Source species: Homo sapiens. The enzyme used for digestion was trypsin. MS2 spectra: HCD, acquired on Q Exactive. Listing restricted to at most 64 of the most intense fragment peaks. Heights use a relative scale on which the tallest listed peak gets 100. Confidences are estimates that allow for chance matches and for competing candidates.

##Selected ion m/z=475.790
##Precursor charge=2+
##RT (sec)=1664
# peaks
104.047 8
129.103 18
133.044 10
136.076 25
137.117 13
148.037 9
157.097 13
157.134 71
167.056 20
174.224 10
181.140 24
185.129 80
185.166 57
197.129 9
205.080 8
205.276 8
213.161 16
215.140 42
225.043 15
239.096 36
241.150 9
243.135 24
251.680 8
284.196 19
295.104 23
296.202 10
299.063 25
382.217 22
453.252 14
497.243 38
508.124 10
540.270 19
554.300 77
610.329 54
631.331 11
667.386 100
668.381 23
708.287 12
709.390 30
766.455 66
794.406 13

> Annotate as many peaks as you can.
181.140 = y1; 453.252 = y4; 554.300 = y5; 667.386 = y6; 766.455 = y7; 185.129 = b2; 284.196 = b3; 157.134 = a2; 185.166 = internal-LV-CO; 197.129 = internal-IT-H2O; 213.161 = internal-LV; 215.140 = internal-IT

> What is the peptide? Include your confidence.
ALVITNSAR[+6.0201] 0.99

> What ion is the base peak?
m/z 667.386 is identified as y6, representing the last 6 residues (ITNSAR), charge 1+.